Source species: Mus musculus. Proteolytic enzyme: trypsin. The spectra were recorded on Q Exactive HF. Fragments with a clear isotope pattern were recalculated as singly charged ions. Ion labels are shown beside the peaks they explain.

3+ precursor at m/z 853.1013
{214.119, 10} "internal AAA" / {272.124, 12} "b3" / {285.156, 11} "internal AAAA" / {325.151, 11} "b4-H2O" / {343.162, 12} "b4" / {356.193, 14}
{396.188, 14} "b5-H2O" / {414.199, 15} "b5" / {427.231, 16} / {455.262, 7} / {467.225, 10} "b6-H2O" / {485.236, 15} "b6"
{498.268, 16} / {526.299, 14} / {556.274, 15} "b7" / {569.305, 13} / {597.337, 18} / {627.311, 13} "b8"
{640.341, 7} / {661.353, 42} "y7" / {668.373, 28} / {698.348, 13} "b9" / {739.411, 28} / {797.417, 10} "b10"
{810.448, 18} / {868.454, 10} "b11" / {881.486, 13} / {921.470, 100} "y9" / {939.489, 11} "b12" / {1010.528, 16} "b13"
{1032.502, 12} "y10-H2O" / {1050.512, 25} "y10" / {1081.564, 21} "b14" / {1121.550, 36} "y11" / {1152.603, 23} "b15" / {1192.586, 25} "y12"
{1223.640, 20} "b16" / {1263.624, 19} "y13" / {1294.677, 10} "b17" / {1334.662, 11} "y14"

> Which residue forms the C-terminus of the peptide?
Lysine, written K.

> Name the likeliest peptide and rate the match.
EAAAAAAAAVAAAAAAAAAAEPYPASGTTK, very strong, 99%

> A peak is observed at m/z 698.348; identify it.
The signal at m/z 698.348 corresponds to b9, namely the first 9 residues (EAAAAAAAA), charge 1+.

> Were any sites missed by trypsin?
None.

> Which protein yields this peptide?
RNA demethylase ALKBH5 (Alkbh5, Q3TSG4), residues 29 to 58.